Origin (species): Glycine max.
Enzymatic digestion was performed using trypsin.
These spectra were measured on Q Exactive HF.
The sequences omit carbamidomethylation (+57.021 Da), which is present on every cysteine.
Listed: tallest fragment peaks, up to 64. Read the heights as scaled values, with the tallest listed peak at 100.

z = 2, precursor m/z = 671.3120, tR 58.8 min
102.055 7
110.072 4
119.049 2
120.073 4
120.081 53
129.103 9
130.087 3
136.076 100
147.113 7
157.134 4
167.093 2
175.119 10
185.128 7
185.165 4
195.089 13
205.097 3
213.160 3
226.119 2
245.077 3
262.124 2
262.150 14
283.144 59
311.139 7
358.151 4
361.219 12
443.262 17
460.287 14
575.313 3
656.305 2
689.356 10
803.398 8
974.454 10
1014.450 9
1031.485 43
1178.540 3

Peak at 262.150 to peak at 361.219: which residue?
The separation is 99.069, consistent with valine (V) at residue mass 99.068.

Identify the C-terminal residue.
Arginine, R.

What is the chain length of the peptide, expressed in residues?
12 residues.

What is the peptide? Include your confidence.
YFGGNNNDVVSR
Reliability: 0.99

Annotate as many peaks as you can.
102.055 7 none
110.072 4 none
119.049 2 none
120.073 4 none
120.081 53 immonium F
129.103 9 none
130.087 3 none
136.076 100 immonium Y
147.113 7 none
157.134 4 none
167.093 2 none
175.119 10 y1
185.128 7 none
185.165 4 none
195.089 13 none
205.097 3 internal FG
213.160 3 none
226.119 2 none
245.077 3 none
262.124 2 none
262.150 14 y2
283.144 59 a2
311.139 7 b2
358.151 4 none
361.219 12 y3
443.262 17 y4-NH3
460.287 14 y4
575.313 3 y5
656.305 2 none
689.356 10 y6
803.398 8 y7
974.454 10 y9
1014.450 9 y10-NH3
1031.485 43 y10
1178.540 3 y11

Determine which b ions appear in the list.
b2.

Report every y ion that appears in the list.
y1, y2, y3, y4, y5, y6, y7, y9, y10 and y11.